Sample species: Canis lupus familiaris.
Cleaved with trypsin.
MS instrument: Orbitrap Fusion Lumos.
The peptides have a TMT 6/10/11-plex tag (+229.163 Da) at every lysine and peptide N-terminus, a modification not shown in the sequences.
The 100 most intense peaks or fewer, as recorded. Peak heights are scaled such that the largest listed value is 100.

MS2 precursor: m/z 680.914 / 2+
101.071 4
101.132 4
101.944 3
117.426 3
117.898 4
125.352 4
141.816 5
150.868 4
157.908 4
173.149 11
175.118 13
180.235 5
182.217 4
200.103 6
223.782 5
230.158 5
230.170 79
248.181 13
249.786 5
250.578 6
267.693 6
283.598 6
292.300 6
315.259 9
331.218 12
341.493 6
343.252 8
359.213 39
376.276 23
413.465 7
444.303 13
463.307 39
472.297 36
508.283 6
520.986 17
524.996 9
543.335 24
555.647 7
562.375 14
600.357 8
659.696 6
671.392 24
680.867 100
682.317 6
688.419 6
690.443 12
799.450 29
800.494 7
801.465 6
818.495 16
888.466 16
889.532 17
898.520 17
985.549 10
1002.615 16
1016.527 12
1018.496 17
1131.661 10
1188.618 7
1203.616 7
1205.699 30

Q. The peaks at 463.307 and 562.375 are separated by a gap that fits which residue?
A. The separation is 99.068, consistent with valine (V) at residue mass 99.068.

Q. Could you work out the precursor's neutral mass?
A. 1359.813 Da, from (m/z − 1.00728) × 2.

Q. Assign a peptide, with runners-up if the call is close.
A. ELAQQVSK
Estimated confidence: 99%

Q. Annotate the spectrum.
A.
m/z 101.071: immonium Q
m/z 200.103: internal-AQ
m/z 230.170: whole tag
m/z 331.218: a1
m/z 359.213: b1
m/z 376.276: y1
m/z 444.303: a2
m/z 463.307: y2
m/z 472.297: b2
m/z 543.335: b3
m/z 562.375: y3
m/z 671.392: b4
m/z 799.450: b5
m/z 801.465: y5-NH3
m/z 818.495: y5
m/z 889.532: y6
m/z 898.520: b6
m/z 985.549: b7
m/z 1002.615: y7